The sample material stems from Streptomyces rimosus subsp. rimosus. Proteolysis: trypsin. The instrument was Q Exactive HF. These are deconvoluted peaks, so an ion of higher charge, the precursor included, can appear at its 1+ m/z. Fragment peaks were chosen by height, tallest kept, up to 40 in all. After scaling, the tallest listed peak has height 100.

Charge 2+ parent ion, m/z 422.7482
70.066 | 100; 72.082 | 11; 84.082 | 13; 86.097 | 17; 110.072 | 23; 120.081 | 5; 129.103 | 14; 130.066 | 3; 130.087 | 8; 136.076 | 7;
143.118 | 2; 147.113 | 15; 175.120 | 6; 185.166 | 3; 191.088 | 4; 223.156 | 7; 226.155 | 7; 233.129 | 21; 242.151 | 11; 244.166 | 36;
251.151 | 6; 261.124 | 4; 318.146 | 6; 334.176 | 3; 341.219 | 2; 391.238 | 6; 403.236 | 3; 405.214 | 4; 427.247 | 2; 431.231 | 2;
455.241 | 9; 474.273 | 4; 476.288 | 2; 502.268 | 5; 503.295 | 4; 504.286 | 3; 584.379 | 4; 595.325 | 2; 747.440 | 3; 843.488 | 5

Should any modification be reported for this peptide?
Nope.

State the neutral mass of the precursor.
The calculation (m/z − 1.00728) × 2 returns 843.482 Da.

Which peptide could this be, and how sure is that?
PYGIAVPK
Certainty: 99%
Could also be: n/a

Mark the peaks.
70.07 is Imm-P | 244.17 is y2 | 233.13 is a2 | 86.10 is Imm-L/I | 147.11 is y1 | 129.10 is y1-H2O | 84.08 is Imm-K-NH3 | 72.08 is Imm-V | 242.15 is internal-GIA | 130.09 is y1-NH3 | 226.16 is y2-H2O | 136.08 is Imm-Y | 318.15 is b3 | 502.27 is b5 | 405.21 is internal-YGIA | 261.12 is b2 | 474.27 is a5 | 584.38 is y6 | 334.18 is internal-YGI | 403.24 is a4 | 747.44 is y7 | 341.22 is internal-GIAV | 431.23 is b4

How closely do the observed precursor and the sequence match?
A theoretical m/z of 422.7500 puts the error at -4.2 ppm.